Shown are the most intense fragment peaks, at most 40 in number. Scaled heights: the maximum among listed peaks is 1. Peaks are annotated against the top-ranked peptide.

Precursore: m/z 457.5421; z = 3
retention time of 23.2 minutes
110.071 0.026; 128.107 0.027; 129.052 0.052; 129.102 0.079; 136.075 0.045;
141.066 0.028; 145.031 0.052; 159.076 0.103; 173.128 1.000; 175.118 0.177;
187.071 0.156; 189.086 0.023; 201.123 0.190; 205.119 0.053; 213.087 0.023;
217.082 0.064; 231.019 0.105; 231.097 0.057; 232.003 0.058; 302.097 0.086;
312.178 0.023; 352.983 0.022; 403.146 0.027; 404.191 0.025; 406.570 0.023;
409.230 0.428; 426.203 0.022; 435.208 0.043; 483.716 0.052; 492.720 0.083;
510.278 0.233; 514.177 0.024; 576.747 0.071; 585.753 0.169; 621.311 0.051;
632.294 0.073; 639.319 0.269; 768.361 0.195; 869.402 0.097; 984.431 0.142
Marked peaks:
  175.118 y1+ +R
  312.178 y2+ +H
  409.230 y3+ +P
  205.119 y3++
  510.278 y4+ +T
  639.319 y5+ +E
  768.361 y6+ +E
  869.402 y7+ +T
  435.208 y7++
  984.431 y8+ +D
  492.720 y8++
  585.753 y10++ +GE
  201.123 b2+ +TV
  621.311 y5-H2O+
  426.203 y7-H2O++
  483.716 y8-H2O++
  576.747 y10-H2O++
  173.128 a2+
  159.076 GE-CO internal
  187.071 GE internal
  189.086 DT-CO internal
  213.087 TE-H2O internal
  217.082 DT internal
  231.097 TE internal
  302.097 GED internal
  403.146 GEDT internal
  110.071 immonium H
Match: TVGEDTEETPHR (0.99)
Modified residues: none | Molecular formula: C55H87N17O24 | Precursor mass error: -4.7 ppm | Share of listed intensity explained: 86% | Bonds covered: 9 of 11 | From protein: Ribonucleases P/MRP protein subunit POP1 (POP1, Q99575) | Location: 454-465 | Protein's organism: Homo sapiens | Order taken from the database: T1-V2, G3-E4

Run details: The sample was obtained from Homo sapiens. The data were collected using HCD fragmentation.